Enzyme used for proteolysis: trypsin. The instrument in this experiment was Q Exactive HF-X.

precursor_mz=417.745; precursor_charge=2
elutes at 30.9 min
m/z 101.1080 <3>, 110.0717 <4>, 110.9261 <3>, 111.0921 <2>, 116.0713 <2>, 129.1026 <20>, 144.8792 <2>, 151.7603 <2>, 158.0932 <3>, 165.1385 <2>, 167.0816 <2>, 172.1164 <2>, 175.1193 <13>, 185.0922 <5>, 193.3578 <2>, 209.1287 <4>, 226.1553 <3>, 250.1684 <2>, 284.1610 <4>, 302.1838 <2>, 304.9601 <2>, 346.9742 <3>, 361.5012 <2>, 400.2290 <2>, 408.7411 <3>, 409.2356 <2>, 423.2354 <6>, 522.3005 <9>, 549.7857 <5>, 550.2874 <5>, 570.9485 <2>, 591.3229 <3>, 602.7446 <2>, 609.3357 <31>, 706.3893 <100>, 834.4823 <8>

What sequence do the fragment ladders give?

The precursor at m/z 417.745 with charge 2+ has a neutral mass of 833.475 Da.

Beginning at water plus a proton (19.018), read the y ions from the C-terminus:
y1 175.1193: +156.1015 = R
y3 423.2354: +248.1161 = a gap that could be F + T
y4 522.3005: +99.0651 = V
y5 609.3357: +87.0352 = S
y6 706.3893: +97.0536 = P
Step from the last y ion to MH+: 128.09 = K

What the steps support is KPSV[248.1161]R; they leave the rest open.

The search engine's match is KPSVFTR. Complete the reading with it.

248.1161 = FT (calculated 248.116)
Whole peptide: calculated 833.476 Da, measured 833.475.

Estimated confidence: very strong, 99%
Explained peaks:
175.1193	y1+
423.2354	y3+
522.3005	y4+
609.3357	y5+
706.3893	y6+
226.1553	b2+
158.0932	y1-NH3+
591.3229	y5-H2O+
209.1287	b2-NH3+
101.1080	a1+
408.7411	prec-H2O++
409.2356	prec-NH3++
834.4823	prec+
167.0816	internal PS-H2O
185.0922	internal PS
284.1610	internal PSV